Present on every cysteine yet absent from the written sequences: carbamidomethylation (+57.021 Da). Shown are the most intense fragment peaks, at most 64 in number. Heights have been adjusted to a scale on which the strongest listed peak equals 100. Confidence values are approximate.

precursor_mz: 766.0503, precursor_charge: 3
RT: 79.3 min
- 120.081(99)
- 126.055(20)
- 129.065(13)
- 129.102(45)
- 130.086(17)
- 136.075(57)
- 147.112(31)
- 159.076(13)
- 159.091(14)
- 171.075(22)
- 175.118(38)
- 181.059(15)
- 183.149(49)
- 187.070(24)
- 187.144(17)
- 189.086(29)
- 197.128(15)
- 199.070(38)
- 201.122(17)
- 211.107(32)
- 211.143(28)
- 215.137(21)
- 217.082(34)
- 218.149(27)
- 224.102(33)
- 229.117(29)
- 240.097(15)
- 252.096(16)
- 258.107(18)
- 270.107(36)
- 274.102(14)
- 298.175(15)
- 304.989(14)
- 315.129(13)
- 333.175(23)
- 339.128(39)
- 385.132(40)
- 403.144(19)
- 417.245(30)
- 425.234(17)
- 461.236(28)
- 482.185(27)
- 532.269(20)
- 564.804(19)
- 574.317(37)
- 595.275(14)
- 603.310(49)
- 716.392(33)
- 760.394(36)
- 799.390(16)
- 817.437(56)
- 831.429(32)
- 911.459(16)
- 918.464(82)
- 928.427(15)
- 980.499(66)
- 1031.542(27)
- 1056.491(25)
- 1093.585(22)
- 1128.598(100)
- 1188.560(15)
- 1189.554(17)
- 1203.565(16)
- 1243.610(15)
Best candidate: KQVEQGEEQFLYTLADLER
Conf.: 99%
Close rivals: none
Modifications: none | Calculated monoisotopic mass: 2295.1383 Da | Mass error: -4.0 ppm | Share of listed intensity explained: 30% | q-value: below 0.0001 | Protein match: Glucocorticoid modulatory element-binding protein 1 (Gmeb1, Q9JL60) | Residues: 316-334 | Measured neutral mass: 2295.129 Da | Order taken from the database: K1-E7, L17-E18
Peak identities:
m/z 120.081: b2-H2O 2+
m/z 136.075: immonium Y
m/z 175.118: y1
m/z 315.129: int. EQG
m/z 417.245: y3
m/z 532.269: y4
m/z 603.310: y5
m/z 716.392: y6
m/z 799.390: b7
m/z 817.437: y7
m/z 928.427: b8
m/z 980.499: y8
m/z 1056.491: b9
m/z 1093.585: y9
m/z 1203.565: b10

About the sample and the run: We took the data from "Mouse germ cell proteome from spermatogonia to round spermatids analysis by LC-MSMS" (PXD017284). Sample source (organism): Mus musculus. Conditions of this sample: material: male germ cells; fraction: fraction 1. The digesting enzyme was trypsin. Note that the data were acquired on Q Exactive HF with HCD fragmentation.